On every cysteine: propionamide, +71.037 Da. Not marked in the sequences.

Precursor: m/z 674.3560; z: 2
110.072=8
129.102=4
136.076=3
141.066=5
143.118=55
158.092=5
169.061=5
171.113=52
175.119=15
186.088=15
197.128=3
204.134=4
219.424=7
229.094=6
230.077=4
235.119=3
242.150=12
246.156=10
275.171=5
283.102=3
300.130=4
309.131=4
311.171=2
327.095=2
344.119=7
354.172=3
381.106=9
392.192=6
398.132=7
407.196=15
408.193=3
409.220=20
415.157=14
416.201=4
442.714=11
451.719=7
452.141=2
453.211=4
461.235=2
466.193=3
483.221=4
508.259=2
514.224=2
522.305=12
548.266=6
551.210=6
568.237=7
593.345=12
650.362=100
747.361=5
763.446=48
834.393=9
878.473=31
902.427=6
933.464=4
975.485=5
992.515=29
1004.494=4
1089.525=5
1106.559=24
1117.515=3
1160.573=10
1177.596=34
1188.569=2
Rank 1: AVANNDIGAIYAR
Confidence: 99%
Calculated mass: 1346.6943 Da
Error: +2.4 ppm
Matched intensity: 76%
Measured neutral mass: 1346.697 Da
Peptide ends: one end was not made by the enzyme
Order not fixed by the main ion series: A1-V2
Labelled peaks:
110.072=8 <n/a>
129.102=4 <n/a>
136.076=3 <immonium Y>
141.066=5 <n/a>
143.118=55 <a2>
158.092=5 <y1-NH3>
169.061=5 <n/a>
171.113=52 <b2>
175.119=15 <y1>
186.088=15 <internal AN>
197.128=3 <n/a>
204.134=4 <n/a>
219.424=7 <n/a>
229.094=6 <internal NN>
230.077=4 <internal ND>
235.119=3 <n/a>
242.150=12 <b3>
246.156=10 <y2>
275.171=5 <n/a>
283.102=3 <n/a>
300.130=4 <internal ANN>
309.131=4 <n/a>
311.171=2 <n/a>
327.095=2 <n/a>
344.119=7 <internal NND>
354.172=3 <n/a>
381.106=9 <n/a>
392.192=6 <y3-NH3>
398.132=7 <n/a>
407.196=15 <n/a>
408.193=3 <n/a>
409.220=20 <y3>
415.157=14 <internal ANND>
416.201=4 <n/a>
442.714=11 <n/a>
451.719=7 <n/a>
452.141=2 <n/a>
453.211=4 <b5-NH3>
461.235=2 <n/a>
466.193=3 <n/a>
483.221=4 <n/a>
508.259=2 <n/a>
514.224=2 <n/a>
522.305=12 <y4>
548.266=6 <n/a>
551.210=6 <n/a>
568.237=7 <b6-NH3>
593.345=12 <y5>
650.362=100 <y6>
747.361=5 <n/a>
763.446=48 <y7>
834.393=9 <n/a>
878.473=31 <y8>
902.427=6 <n/a>
933.464=4 <n/a>
975.485=5 <y9-NH3>
992.515=29 <y9>
1004.494=4 <n/a>
1089.525=5 <y10-NH3>
1106.559=24 <y10>
1117.515=3 <n/a>
1160.573=10 <y11-NH3>
1177.596=34 <y11>
1188.569=2 <n/a>

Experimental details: Protease: trypsin. Tandem mass spectra were obtained on Q Exactive.